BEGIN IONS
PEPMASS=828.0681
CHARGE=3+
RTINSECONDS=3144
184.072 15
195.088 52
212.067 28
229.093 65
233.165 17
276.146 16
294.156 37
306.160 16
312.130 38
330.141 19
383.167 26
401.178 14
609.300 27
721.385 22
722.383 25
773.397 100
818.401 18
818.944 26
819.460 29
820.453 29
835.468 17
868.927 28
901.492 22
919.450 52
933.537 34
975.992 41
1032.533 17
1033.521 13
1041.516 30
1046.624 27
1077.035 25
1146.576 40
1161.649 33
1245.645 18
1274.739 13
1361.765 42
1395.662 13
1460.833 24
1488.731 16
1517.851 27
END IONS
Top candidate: NNTAMLTTFNEVNMKPIQEMR
Probability: 99%
Modifications: none
Mass error: +0.4 ppm
Matched intensity: 54%
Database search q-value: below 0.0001
What each peak is: 773.397 y6, 229.093 b2, 919.450 y15++, 975.992 y16++, 1146.576 y9, 312.130 b3-H2O, 1041.516 y17++, 212.067 b2-NH3, 868.927 y14++, 383.167 b4-H2O, 1077.035 y18++, 901.492 y7, 330.141 b3, 818.401 y13++, 1245.645 y10, 1032.533 y8, 306.160 y2, 1488.731 y12, 401.178 b4, 1033.521 y8 iso1
Probable second peptide in the scan: HGVSLDIIVTSTGLSR, 2+, precursor 827.96. Ions: 195.088 b2, 294.156 b3, 609.300 b6, 721.385 y7, 722.383 b7, 820.453 y8, 835.468 b8, 933.537 y9, 1046.624 y10, 1161.649 y11, 1274.739 y12, 1361.765 y13, 1460.833 y14, 1517.851 y15

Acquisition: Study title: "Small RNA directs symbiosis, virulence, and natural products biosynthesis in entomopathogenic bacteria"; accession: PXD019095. The origin of the sample is Photorhabdus laumondii. The digest was prepared with trypsin. Acquired on Q Exactive.